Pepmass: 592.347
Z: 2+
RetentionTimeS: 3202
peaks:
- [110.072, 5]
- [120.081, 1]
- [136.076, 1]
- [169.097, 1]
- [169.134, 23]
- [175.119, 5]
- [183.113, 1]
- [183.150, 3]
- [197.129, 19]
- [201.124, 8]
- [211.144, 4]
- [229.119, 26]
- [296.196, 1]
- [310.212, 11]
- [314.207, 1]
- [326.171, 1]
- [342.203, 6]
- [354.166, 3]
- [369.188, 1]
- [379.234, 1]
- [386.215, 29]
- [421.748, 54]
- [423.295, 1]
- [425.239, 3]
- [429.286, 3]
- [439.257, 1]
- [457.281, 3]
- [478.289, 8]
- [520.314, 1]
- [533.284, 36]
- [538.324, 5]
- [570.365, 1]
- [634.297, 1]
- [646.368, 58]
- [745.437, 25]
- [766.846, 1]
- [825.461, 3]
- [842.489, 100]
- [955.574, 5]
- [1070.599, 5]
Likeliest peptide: LDLPVLFPNR [99%]
Formula: C56H90N14O14
Calculated monoisotopic mass: 1182.6761 Da
Cleavages seen: 8 of 9
Protein: Zinc finger and SCAN domain-containing protein 32 (ZSCAN32, Q9NX65)
Protein positions: 401-410
Measured neutral mass: 1182.679 Da
Order not shown by the fragments: P8-N9
What each peak is: 120.081 -> imm. F | 169.134 -> int(PV-CO) | 175.119 -> y1 | 183.150 -> int(LP-CO) | 197.129 -> int(PV) | 201.124 -> a2 | 211.144 -> int(LP) | 229.119 -> b2 | 310.212 -> int(LPV) | 314.207 -> a3 | 326.171 -> int(DLP) | 342.203 -> b3 | 369.188 -> y3-NH3 | 386.215 -> y3 | 421.748 -> y7^2 | 423.295 -> int(LPVL) | 425.239 -> int(DLPV) | 439.257 -> b4 | 457.281 -> int(PVLF) | 478.289 -> y8^2 | 520.314 -> b5-H2O | 533.284 -> y4 | 538.324 -> b5 | 646.368 -> y5 | 745.437 -> y6 | 825.461 -> y7-NH3 | 842.489 -> y7 | 955.574 -> y8 | 1070.599 -> y9

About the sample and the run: Material from Homo sapiens was analysed. Experimental condition: strain: U2OS; material: cells; method: Q Exactive HF; fraction: F6. The enzyme used for digestion was trypsin. Fragmentation = HCD.